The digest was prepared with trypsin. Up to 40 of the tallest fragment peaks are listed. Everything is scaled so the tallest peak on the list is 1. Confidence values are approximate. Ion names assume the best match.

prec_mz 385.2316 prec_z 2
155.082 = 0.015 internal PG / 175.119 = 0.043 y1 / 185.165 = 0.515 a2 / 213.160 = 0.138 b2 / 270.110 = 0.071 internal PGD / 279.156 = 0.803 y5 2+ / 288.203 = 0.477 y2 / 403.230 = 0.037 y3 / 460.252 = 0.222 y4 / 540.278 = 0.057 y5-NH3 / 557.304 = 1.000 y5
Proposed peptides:
- IVPGDLR, probability 99%
Modifications: none
Monoisotopic mass: 768.4494 Da
Error: -1.0 ppm
Cleavages seen: 5 of 6
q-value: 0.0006
Precursor neutral mass: 768.449 Da